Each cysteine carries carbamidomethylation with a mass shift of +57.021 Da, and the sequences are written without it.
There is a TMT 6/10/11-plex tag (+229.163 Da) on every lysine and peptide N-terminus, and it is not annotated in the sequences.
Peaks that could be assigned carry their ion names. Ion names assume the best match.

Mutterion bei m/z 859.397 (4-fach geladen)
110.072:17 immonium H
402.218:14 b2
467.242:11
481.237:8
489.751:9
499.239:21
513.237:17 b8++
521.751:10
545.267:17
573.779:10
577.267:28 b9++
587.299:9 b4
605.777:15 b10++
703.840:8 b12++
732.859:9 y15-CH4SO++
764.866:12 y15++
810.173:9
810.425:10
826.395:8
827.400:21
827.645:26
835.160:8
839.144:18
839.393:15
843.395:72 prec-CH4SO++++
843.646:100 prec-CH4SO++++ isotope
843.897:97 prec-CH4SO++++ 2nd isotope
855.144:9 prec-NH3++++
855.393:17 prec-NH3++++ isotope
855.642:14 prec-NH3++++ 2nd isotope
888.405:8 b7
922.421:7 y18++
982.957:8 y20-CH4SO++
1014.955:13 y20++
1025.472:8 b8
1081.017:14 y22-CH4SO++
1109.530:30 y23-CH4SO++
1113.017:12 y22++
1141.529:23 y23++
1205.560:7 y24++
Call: GDQGPM(ox)GHQGPVGQEGEPGRPGS(ph)PGLPGM(ox)PGR (confidence 90%)
Mods: oxidation on M6, phosphorylation on S23 and oxidation on M29
Molecular formula: C136[13C]4H222N44[15N]O50PS2
Calculated mass: 3433.5496 Da
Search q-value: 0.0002
Taxon: Mus musculus
Measured neutral mass: 3433.559 Da
Residues the ladder does not order: G1-D2, Q3-G4, P5-G7, P11-V12, G13-Q14, E15-E17, P18-R32

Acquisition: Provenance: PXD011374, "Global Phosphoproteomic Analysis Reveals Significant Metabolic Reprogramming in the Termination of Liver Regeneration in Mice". The sample material stems from Mus musculus. The study maps protein phosphorylation in mouse liver at day 5 after partial hepatectomy, the termination phase of liver regeneration. It compares this with control liver. Samples were TMT-labelled and pooled, fractionated by high-pH reverse-phase chromatography, and phosphopeptides were enriched before LC-MS/MS. Experimental condition: material: liver; extract: phosphopeptides (IMAC enrichment). Proteolysis: trypsin. Spectra from Q Exactive Plus, fragmentation method HCD.